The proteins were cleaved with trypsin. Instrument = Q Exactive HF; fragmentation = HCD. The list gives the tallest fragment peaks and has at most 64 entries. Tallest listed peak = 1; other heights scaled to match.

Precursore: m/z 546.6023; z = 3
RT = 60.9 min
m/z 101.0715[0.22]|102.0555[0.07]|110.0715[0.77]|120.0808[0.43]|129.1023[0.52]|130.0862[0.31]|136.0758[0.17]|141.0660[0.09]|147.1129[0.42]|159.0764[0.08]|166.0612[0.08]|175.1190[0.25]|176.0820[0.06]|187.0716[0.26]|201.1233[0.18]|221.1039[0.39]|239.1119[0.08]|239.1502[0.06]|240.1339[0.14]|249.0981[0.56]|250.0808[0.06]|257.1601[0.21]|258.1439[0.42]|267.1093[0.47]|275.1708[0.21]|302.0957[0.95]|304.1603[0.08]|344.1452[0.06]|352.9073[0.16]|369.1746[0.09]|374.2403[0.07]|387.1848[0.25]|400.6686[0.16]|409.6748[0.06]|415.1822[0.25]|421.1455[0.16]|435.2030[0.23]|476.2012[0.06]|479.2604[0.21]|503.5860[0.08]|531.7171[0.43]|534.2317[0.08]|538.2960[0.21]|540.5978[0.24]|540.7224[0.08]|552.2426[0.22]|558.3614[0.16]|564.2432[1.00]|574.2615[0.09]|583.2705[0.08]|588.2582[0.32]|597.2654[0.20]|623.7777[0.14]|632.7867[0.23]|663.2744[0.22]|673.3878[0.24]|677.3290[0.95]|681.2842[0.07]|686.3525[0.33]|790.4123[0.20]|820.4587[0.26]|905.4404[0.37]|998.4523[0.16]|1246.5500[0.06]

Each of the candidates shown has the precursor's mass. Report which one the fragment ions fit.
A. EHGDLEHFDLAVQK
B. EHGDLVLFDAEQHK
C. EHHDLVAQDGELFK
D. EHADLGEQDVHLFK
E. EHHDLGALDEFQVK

(A)

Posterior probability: 0.99
Fragment matches: 101.0715 imm Q | 102.0555 a1 | 110.0715 imm H | 120.0808 imm F | 129.1023 y1-H2O | 130.0862 y1-NH3 | 147.1129 y1 | 239.1119 a2 | 249.0981 b2-H2O | 257.1601 y2-H2O | 258.1439 y2-NH3 | 267.1093 b2 | 275.1708 y2 | 374.2403 y3 | 400.6686 b7-H2O^2 | 409.6748 b7^2 | 421.1455 b4-H2O | 479.2604 y8^2 | 503.5860 y13^3 | 531.7171 b9-H2O^2 | 534.2317 b5-H2O | 540.5978 precursor-H2O^3 | 540.7224 b9^2 | 552.2426 b5 | 558.3614 y5 | 588.2582 b10-H2O^2 | 597.2654 b10^2 | 623.7777 b11-H2O^2 | 632.7867 b11^2 | 663.2744 b6-H2O | 673.3878 y6 | 681.2842 b6 | 686.3525 y12^2 | 820.4587 y7 | 1246.5500 b11-H2O
Probable co-eluting peptide: ADDLIEMER (2+, m/z 546.26): 175.1190 y1 | 187.0716 b2 | 302.0957 b3 | 304.1603 y2 | 415.1822 b4 | 435.2030 y3 | 564.2432 y4 | 677.3290 y5 | 790.4123 y6 | 905.4404 y7